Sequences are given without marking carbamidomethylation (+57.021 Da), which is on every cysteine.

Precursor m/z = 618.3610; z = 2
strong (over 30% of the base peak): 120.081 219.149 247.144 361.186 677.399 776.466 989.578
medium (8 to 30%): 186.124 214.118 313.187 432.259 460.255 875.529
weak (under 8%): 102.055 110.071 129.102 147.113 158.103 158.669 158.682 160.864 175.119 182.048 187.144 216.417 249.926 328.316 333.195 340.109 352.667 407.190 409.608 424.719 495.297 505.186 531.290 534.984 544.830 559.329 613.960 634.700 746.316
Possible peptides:
#1 FVNVVPTFGKK | 99%
Modified residues: none; Elemental formula: C60H94N14O14; Calculated mass: 1234.7074 Da; Precursor mass error: +0.0 ppm; Share of listed intensity explained: 89%; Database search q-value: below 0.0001; Protein match: Ubiquitin-like FUBI-ribosomal protein eS30 fusion protein (FAU, P62861); Protein positions: 116-126; Species: Homo sapiens; Observed mass: 1234.707 Da; Order taken from the database: P6-K10
What each peak is: y1+ at 147.113, y6+ at 677.399, y7+ at 776.466, y8+ at 875.529, y9+ at 989.578, y9++ at 495.297, y10++ at 544.830, b2+ at 247.144, b3+ at 361.186, b4+ at 460.255, b5+ at 559.329, y1-H2O+ at 129.102, a2+ at 219.149, a3+ at 333.195, a4+ at 432.259, int(GK) at 186.124, int(VN) at 214.118, int(VNV) at 313.187, int(PTFGK) at 531.290, imm(F) at 120.081

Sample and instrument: Sample source (organism): Homo sapiens. Protease: trypsin. These spectra were measured on Q Exactive Plus. Peaks come from MaxQuant's processed lists, in which most multiply charged fragments are given as 1+.